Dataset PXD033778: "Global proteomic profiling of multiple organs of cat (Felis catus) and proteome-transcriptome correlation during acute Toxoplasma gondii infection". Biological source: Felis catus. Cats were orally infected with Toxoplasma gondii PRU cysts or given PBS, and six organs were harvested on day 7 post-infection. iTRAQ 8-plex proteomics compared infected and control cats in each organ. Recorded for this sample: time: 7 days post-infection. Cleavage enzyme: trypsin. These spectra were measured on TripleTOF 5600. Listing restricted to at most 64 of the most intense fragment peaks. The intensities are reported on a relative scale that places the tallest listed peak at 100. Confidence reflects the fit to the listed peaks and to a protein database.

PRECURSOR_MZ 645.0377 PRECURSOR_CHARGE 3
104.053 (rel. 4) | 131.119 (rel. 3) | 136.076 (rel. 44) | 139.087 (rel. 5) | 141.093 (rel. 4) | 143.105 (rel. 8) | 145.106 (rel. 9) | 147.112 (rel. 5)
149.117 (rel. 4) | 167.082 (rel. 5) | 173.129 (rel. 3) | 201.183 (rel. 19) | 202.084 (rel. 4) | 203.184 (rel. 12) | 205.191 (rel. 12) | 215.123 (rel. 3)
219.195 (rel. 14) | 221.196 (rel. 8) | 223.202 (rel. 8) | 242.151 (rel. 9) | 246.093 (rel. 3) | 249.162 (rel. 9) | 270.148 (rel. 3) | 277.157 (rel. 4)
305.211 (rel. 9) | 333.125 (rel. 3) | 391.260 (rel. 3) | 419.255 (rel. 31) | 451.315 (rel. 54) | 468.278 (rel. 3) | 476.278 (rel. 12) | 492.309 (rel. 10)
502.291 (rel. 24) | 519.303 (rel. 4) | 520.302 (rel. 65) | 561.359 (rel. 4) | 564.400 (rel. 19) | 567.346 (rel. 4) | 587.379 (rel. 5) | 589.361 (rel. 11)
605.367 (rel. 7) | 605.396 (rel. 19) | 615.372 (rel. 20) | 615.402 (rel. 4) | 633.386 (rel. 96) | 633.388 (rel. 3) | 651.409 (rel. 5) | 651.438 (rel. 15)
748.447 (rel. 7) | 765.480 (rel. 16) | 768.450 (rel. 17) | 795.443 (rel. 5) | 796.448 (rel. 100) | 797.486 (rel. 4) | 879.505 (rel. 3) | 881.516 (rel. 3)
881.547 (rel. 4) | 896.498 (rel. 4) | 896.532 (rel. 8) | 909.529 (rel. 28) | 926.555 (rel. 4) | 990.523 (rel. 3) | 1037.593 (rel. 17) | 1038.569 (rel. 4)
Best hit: (itraq8)-NTLYLQMNSLK(itraq8)
ID confidence: 0.65
Not ruled out: (itraq8)-NTIYLQMNSLK(itraq8) (0.30)
Leucine and isoleucine cannot be told apart here.
Neutral mass: 1932.091 Da
Matched peaks for the first candidate:
immonium M: 104.053
immonium Y: 136.076
internal NS: 202.084
internal LQ: 242.151
internal LY: 277.157
whole tag: 305.211
internal MNS: 333.125
a1: 391.260
b1: 419.255
y1: 451.315
a2: 492.309
b2-18: 502.291
b2: 520.302
y2: 564.400
a3: 605.396
b3-18: 615.372
b3: 633.388
y3: 651.438
y4-17: 748.447
y4: 765.480
a4: 768.450
b4: 796.448
y5-17: 879.505
y5: 896.532
b5: 909.529
b6: 1037.593